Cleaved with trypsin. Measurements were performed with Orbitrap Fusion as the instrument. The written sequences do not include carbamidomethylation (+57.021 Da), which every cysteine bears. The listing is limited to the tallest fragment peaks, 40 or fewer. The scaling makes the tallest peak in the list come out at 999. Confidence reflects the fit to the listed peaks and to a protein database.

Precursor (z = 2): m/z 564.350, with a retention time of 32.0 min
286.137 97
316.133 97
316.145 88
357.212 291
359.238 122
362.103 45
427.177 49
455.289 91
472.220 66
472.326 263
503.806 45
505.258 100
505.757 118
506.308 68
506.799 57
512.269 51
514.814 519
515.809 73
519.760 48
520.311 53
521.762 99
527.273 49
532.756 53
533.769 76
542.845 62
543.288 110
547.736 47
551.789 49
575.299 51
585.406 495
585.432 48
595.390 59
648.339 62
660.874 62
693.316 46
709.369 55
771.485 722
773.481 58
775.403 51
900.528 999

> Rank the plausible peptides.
{"VKEWIIAIR": "99%"}

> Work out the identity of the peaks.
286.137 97 none
316.133 97 none
316.145 88 none
357.212 291 b3
359.238 122 y3
362.103 45 none
427.177 49 none
455.289 91 none
472.220 66 none
472.326 263 y4
503.806 45 none
505.258 100 none
505.757 118 none
506.308 68 none
506.799 57 none
512.269 51 none
514.814 519 y8 2+
515.809 73 none
519.760 48 none
520.311 53 none
521.762 99 none
527.273 49 none
532.756 53 none
533.769 76 none
542.845 62 none
543.288 110 b4
547.736 47 none
551.789 49 none
575.299 51 none
585.406 495 y5
585.432 48 none
595.390 59 none
648.339 62 none
660.874 62 none
693.316 46 none
709.369 55 none
771.485 722 y6
773.481 58 none
775.403 51 none
900.528 999 y7

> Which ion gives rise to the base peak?
The ion at m/z 900.528 is y7, corresponding to the last 7 residues (EWIIAIR), charge 1+.

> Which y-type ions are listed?
y3, y4, y5, y6, y7 and y8.

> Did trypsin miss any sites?
1 missed: after K2.

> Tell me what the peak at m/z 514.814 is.
The identity of the m/z 514.814 peak is y8 2+: the last 8 residues (KEWIIAIR), charge 2+.